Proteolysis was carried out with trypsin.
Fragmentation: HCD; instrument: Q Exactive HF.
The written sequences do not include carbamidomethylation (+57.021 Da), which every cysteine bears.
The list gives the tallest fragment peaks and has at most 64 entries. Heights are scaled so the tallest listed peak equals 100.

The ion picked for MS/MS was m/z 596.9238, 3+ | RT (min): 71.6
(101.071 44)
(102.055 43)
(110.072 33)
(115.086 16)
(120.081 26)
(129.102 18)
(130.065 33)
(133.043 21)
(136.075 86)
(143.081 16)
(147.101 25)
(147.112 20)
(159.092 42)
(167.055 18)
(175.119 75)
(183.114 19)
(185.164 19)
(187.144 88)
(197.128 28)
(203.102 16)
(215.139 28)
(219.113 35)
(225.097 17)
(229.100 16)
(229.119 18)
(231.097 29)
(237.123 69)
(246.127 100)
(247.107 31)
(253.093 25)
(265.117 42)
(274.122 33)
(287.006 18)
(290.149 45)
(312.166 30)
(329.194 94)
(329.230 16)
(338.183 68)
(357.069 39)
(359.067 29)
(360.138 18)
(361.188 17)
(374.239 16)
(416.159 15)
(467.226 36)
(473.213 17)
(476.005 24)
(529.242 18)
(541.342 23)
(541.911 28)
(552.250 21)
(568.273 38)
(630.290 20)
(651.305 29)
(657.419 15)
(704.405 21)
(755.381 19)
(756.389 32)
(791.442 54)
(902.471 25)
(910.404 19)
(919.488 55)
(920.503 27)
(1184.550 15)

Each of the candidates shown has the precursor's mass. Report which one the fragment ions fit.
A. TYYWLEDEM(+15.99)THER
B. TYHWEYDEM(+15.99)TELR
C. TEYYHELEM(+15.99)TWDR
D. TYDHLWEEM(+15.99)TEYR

Answer: D

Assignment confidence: 99%
Matched peaks: 102.055 [Imm-E] | 110.072 [Imm-H] | 136.075 [Imm-Y] | 159.092 [Imm-W] | 175.119 [y1+] | 237.123 [a2+] | 247.107 [b2-H2O+] | 265.117 [b2+] | 338.183 [y2+] | 416.159 [int(YDH)] | 467.226 [y3+] | 473.213 [b7++] | 529.242 [int(YDHL)] | 568.273 [y4+] | 630.290 [b5+]